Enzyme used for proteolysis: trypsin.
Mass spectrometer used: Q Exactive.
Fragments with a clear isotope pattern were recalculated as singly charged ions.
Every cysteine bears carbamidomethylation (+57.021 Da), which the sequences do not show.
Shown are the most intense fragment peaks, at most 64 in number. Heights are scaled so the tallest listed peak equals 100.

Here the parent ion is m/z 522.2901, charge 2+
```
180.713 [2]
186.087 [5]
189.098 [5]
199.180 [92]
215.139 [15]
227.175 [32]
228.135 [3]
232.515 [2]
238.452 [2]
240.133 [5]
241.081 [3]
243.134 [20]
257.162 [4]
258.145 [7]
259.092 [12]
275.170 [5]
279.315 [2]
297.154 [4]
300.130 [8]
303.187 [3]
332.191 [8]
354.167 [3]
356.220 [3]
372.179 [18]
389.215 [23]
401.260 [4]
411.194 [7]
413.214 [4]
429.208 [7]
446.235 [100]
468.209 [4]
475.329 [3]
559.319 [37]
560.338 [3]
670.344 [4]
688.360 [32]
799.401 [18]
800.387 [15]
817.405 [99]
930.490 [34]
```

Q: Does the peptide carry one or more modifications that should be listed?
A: Modifications to report: none.

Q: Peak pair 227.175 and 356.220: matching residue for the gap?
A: The spacing comes out at 129.045. That corresponds to glutamate (E), residue mass 129.043.

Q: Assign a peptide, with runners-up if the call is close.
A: ILEEIGGGQK (confident, 99%)

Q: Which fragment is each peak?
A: 446.235 y5+, 817.405 y8+, 199.180 a2+, 559.319 y6+, 930.490 y9+, 227.175 b2+, 688.360 y7+, 389.215 y4+, 243.134 LE internal, 372.179 LEE internal, 799.401 y8-H2O+, 800.387 y8-NH3+, 215.139 LE-CO internal, 259.092 EE internal, 300.130 GGGQ internal, 332.191 y3+, 258.145 y2-NH3+, 429.208 y5-NH3+, 275.170 y2+, 186.087 GQ internal, 257.162 y2-H2O+, 670.344 y7-H2O+, 356.220 b3+, 241.081 EE-H2O internal, 228.135 IGG internal, 354.167 LEE-H2O internal

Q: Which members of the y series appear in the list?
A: y2, y3, y4, y5, y6, y7, y8 and y9.

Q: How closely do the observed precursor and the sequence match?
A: theoretical_mz=522.2902; error=-0.2 ppm.

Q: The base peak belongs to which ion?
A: m/z: 446.235 | Ion: y5+ | Description: the last 5 residues (GGGQK), charge 1+

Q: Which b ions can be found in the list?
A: b2 and b3.